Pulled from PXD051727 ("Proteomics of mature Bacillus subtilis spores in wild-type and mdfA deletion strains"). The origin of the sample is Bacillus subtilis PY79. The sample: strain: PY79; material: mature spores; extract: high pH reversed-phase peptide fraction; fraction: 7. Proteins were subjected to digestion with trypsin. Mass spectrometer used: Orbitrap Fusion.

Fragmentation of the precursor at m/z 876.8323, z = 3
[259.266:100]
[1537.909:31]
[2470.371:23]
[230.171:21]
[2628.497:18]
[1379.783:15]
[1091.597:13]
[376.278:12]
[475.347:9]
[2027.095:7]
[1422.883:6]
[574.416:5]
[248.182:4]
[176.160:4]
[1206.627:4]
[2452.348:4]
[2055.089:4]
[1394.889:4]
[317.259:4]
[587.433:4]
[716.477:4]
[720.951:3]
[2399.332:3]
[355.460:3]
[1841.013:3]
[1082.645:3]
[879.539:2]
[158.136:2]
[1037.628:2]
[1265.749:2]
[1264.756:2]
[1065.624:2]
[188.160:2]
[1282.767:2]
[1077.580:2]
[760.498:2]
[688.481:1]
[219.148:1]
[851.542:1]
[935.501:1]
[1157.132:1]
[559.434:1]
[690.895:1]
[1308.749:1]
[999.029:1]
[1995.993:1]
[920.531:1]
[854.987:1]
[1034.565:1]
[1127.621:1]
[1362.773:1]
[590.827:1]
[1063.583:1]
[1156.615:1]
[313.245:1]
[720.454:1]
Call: (tmt)-K(tmt)EYWK(tmt)DGNC(cam)WVVK(tmt)
How sure: 0.99
PTMs: a TMT 6/10/11-plex tag on the N-terminus, a TMT 6/10/11-plex tag on K1, a TMT 6/10/11-plex tag on K5, carbamidomethylation on C9 and a TMT 6/10/11-plex tag on K13 | Error: +1.7 ppm | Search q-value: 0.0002 | Species: Bacillus subtilis | Observed mass: 2627.475 Da | Order taken from the database: none
Peak identities:
- 1537.909: b(6)
- 230.171: cleaved tag
- 2628.497: p
- 1091.597: y(7)
- 376.278: y(1)
- 475.347: y(2)
- 2027.095: a(10)
- 1422.883: b(5)
- 574.416: y(3)
- 1206.627: y(8)
- 2055.089: b(10)
- 1394.889: a(5)
- 587.433: b(1)
- 716.477: b(2)
- 879.539: b(3)
- 1037.628: a(4)
- 1065.624: b(4)
- 1077.580: b(11)^2
- 760.498: y(4)
- 688.481: a(2)
- 851.542: a(3)
- 559.434: a(1)
- 920.531: y(5)
- 854.987: b(8)^2
- 1034.565: y(6)